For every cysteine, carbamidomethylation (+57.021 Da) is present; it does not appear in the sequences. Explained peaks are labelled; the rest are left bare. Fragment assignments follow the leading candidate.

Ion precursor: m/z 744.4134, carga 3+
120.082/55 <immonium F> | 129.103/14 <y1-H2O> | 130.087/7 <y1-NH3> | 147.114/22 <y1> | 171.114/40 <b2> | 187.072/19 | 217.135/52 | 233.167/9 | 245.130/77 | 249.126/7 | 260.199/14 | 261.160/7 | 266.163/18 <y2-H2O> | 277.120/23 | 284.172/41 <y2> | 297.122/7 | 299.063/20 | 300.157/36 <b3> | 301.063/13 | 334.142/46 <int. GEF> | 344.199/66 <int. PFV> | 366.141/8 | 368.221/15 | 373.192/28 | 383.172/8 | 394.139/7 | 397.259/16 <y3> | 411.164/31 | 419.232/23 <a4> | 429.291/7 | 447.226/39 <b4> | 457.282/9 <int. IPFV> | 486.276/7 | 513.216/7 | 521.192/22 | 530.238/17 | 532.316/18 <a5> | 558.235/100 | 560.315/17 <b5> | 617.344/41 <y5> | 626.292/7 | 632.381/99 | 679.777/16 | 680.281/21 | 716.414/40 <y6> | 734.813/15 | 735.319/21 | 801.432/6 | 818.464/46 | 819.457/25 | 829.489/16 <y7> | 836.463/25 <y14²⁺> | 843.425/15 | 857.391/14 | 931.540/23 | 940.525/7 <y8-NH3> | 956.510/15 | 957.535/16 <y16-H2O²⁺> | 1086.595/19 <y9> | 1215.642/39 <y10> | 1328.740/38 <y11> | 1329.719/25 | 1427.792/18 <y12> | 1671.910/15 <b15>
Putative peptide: LGEFIPFVIEEQIVGYIHK
Match confidence: very high, 99%
Other possibilities: -
PTMs: none | Cleavages seen: 15 of 18 | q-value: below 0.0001 | Stretches of unproven order: L1-G2, P6-F7, E11-Q12

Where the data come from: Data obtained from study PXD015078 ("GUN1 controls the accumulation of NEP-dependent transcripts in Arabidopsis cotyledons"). Taxon: Arabidopsis thaliana. Conditions of this sample: strain: Col-0; genotype: wild type; material: seedlings (cotyledons); treatment: lincomycin; time: 6 days after sowing; extract: soluble protein fraction. enzyme=trypsin. Spectrometer: Q Exactive.